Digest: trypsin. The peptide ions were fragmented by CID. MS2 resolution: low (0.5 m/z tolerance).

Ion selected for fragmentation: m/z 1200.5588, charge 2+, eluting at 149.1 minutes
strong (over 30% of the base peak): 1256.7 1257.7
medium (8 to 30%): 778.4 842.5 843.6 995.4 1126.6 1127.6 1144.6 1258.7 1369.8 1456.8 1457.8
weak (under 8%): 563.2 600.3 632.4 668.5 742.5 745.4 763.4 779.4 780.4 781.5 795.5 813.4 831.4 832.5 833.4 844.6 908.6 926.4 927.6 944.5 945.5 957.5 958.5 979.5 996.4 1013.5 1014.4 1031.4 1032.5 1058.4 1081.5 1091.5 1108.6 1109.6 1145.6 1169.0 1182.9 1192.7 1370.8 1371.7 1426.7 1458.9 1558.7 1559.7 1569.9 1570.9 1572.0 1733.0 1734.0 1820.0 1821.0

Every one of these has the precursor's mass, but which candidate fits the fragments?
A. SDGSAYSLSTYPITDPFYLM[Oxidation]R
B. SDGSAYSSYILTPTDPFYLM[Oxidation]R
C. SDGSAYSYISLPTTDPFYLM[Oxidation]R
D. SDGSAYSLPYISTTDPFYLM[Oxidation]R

Candidate C. b and y ions matched: 9 for A, 12 for B, 16 for C and 9 for D.

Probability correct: 99%
Fragment ions: 1256.7 -> y10 | 1257.7 -> y10 iso1 | 1456.8 -> y12 | 1126.6 -> b11-H2O | 1457.8 -> y12 iso1 | 842.5 -> y6 | 1144.6 -> b11 | 1127.6 -> b11-H2O iso1 | 1369.8 -> y11 | 843.6 -> y6 iso1 | 1145.6 -> b11 iso1 | 1370.8 -> y11 iso1 | 944.5 -> b9 | 1570.9 -> y13 iso1 | 1569.9 -> y13 | 957.5 -> y7 | 926.4 -> b9-H2O | 1558.7 -> b15 | 1031.4 -> b10 | 745.4 -> y5 | 1820.0 -> y15 | 813.4 -> b8-H2O | 1013.5 -> b10-H2O | 1821.0 -> y15 iso1 | 945.5 -> b9 iso1 | 1426.7 -> b14-NH3 | 1014.4 -> b10-H2O iso1 | 668.5 -> b7 | 831.4 -> b8 | 958.5 -> y7 iso1 | 1559.7 -> b15 iso1 | 927.6 -> b9-H2O iso1 | 1032.5 -> b10 iso1